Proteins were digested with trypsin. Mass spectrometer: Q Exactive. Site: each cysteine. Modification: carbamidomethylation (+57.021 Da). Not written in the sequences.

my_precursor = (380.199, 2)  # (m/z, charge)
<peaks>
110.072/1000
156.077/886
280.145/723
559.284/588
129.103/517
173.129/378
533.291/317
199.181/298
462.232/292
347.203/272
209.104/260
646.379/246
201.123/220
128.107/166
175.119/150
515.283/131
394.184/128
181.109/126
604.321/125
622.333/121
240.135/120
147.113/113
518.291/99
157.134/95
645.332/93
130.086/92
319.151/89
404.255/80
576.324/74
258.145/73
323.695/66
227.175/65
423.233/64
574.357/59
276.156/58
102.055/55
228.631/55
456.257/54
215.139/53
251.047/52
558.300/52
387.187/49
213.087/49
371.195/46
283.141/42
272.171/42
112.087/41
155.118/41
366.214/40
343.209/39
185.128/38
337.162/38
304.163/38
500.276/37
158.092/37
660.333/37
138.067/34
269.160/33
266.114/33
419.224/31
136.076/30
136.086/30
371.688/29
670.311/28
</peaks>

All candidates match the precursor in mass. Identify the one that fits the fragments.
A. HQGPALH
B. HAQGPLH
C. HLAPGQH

HAQGPLH, listed as B.

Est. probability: 0.99
Fragment annotation: y1 = 156.077, y2 = 269.160, y3 = 366.214, y4 = 423.233, y6 = 622.333, b2 = 209.104, b3 = 337.162, b4 = 394.184, b6 = 604.321, y1-H2O = 138.067, b3-H2O = 319.151, a2 = 181.109, a6 = 576.324, parent-H2O++ = 371.195, parent-NH3++ = 371.688, int QGP = 283.141, imm H = 110.072